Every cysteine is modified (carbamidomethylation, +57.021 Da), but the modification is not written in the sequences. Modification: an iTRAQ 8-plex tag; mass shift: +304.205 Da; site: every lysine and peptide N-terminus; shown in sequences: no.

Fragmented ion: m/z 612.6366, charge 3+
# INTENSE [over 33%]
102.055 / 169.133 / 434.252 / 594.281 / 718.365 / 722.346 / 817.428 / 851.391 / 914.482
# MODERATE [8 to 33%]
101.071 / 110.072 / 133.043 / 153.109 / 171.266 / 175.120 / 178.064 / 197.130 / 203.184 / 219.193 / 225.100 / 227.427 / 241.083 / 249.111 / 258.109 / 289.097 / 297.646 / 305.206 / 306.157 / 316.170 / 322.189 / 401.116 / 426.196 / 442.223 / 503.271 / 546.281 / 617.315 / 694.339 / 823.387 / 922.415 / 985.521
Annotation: imm(Q) 101.071, imm(E) 102.055, imm(H) 110.072, imm(C(cam)) 133.043, internal PV-CO 169.133, y1 175.120, internal PV 197.130, internal SH 225.100, internal QE 258.109, internal CQ 289.097, y2 322.189, internal QEAP 426.196, b1 434.252, y3-NH3 442.223, y4 546.281, b2 594.281, y5 617.315, a3 694.339, y6 718.365, b3 722.346, y7 817.428, a4 823.387, b4 851.391, y8 914.482, b5 922.415, y9 985.521
Likeliest peptide: ECQEAPVTASHFR (0.99)
Mods: only the fixed ones; Elemental formula: C71[13C]7H122N23[15N]O25S; Calculated monoisotopic mass: 1834.8939 Da; Error: -3.2 ppm; Share of listed intensity explained: 81%; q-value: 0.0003; Measured neutral mass: 1834.888 Da; Order taken from the database: S10-H11

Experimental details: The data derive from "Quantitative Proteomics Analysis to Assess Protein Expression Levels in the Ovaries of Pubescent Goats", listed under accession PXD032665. Species: Capra hircus. Sample conditions: strain: Anhui white goat; material: ovary; itraq mix: prepubertal and pubertal ovaries. Protease used: trypsin. Acquired on Q Exactive HF.